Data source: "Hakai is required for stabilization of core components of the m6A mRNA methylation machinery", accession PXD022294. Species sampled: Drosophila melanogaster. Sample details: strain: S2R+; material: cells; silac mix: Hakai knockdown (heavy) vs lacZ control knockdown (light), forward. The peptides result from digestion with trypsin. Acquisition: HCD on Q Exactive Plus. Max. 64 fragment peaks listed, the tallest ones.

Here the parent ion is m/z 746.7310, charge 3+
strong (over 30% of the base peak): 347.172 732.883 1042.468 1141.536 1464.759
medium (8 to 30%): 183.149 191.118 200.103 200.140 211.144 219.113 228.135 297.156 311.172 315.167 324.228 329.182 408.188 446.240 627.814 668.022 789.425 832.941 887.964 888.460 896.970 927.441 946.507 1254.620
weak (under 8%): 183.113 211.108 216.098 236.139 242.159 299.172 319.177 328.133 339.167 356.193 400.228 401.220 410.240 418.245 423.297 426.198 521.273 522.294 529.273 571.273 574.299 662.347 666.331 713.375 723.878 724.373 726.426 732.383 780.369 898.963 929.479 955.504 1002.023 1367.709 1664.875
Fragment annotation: 732.883 (y13++) | 1464.759 (y13) | 347.172 (b3) | 1141.536 (y10) | 1042.468 (y9) | 888.460 (y16-NH3++) | 219.113 (b2) | 191.118 (a2) | 832.941 (y15++) | 1254.620 (y11) | 228.135 (QV internal) | 789.425 (y14++) | 896.970 (y16++) | 211.144 (LP internal) | 946.507 (y17++) | 927.441 (y8) | 887.964 (y16-H2O++) | 200.103 (AQ internal) | 200.140 (QV-CO internal) | 446.240 (b4) | 324.228 (LPL internal) | 627.814 (y11++) | 329.182 (QSL internal) | 297.156 (VQS-H2O internal) | 315.167 (VQS internal) | 311.172 (QSL-H2O internal) | 183.149 (LP-CO internal) | 216.098 (QS internal) | 400.228 (y4) | 780.369 (y7) | 418.245 (a4) | 571.273 (y10++) | 529.273 (y5) | 666.331 (y6) | 724.373 (y13-NH3++) | 242.159 (y2) | 723.878 (y13-H2O++) | 299.172 (AQV internal) | 1367.709 (y12) | 1002.023 (y18-NH3++) | 319.177 (a3) | 1664.875 (y15) | 423.297 (PLIV internal) | 356.193 (QVQ internal) | 574.299 (b5)
Best hit: FAQVQSLPLIVDFNHESASK(+8) - 0.99
Molecular formula: C95[13C]6H156N24[15N]2O31
Theoretical neutral mass: 2237.1572 Da
Error: +6.2 ppm
Matched intensity: 86%
Bonds covered: 16 of 19
Measured neutral mass: 2237.171 Da